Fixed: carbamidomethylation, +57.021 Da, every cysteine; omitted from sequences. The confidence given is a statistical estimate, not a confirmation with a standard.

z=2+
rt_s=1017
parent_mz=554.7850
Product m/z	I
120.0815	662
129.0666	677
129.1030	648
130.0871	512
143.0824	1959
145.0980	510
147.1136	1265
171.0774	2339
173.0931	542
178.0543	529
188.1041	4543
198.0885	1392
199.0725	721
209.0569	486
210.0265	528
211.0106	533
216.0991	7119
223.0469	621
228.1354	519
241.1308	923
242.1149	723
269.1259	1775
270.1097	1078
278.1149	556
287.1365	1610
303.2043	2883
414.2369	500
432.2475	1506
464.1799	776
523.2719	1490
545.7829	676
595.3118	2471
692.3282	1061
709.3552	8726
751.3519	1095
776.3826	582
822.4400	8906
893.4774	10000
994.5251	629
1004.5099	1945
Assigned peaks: 147.1136 -> y1 +K; 303.2043 -> y3 +GV; 432.2475 -> y4 +E; 595.3118 -> y5 +Y; 709.3552 -> y6 +N; 822.4400 -> y7 +I; 893.4774 -> y8 +A; 994.5251 -> y9 +T; 216.0991 -> b2 +NT; 287.1365 -> b3 +A; 129.1030 -> y1-H2O; 130.0871 -> y1-NH3; 414.2369 -> y4-H2O; 692.3282 -> y6-NH3; 198.0885 -> b2-H2O; 199.0725 -> b2-NH3; 269.1259 -> b3-H2O; 270.1097 -> b3-NH3; 188.1041 -> a2; 545.7829 -> precursor-H2O²⁺; 145.0980 -> internal TA-CO; 173.0931 -> internal TA; 228.1354 -> internal IN; 278.1149 -> internal NY; 464.1799 -> internal NYEG
Top candidate: NTAINYEGVK (confidence 99%)
Mods: none
Elemental formula: C48H77N13O17
Calculated mass: 1107.5560 Da
Share of listed intensity explained: 80%
Cleavages seen: 8 of 9
Source protein: Large ribosomal subunit assembly factor BipA (bipA, Q1Q4Q3)
Location: 66-75
Protein's organism: Kuenenia stuttgartiensis
Stretches of unproven order: G8-V9

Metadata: The sample material stems from Candidatus Kuenenia stuttgartensis. Sample conditions: run type: fraction series; strain: CSTR1; material: cell extract; extract: size exclusion fraction F17 (0.5 mL); fraction: F17. Digestion protease: trypsin. Spectra were recorded on Orbitrap Fusion using HCD fragmentation.